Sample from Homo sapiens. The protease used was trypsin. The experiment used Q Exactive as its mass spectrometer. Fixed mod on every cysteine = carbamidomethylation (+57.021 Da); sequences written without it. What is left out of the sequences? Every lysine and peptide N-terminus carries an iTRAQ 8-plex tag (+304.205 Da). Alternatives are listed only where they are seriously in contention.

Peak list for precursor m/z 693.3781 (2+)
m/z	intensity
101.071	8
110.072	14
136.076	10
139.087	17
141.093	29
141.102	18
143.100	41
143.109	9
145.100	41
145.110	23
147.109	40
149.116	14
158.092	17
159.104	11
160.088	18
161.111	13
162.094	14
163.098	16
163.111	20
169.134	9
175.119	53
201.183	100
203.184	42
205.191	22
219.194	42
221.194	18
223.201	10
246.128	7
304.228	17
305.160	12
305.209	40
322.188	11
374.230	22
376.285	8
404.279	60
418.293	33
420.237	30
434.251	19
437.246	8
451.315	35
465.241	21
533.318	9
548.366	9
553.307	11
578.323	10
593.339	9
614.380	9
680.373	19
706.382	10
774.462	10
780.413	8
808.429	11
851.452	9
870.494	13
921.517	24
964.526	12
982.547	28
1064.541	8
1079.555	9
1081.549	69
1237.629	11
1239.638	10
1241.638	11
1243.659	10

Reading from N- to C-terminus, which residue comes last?
Arginine, i.e. R.

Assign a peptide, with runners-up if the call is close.
* CLQSGTLFR (almost certain)

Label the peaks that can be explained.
{"y1": 175.119, "y2": 322.188, "y5": 593.339, "y6": 680.373, "y7": 808.429, "y8": 921.517, "b1": 465.241, "b2": 578.323, "b3": 706.382, "y1-NH3": 158.092, "y2-NH3": 305.160, "a1": 437.246, "imm Q": 101.071, "cleaved tag": 305.209}

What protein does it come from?
Calpain-1 catalytic subunit (CAPN1, P07384), residues 49 to 57.

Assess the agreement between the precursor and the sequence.
The calculated value is m/z 693.3793, and the resulting error is -1.7 ppm.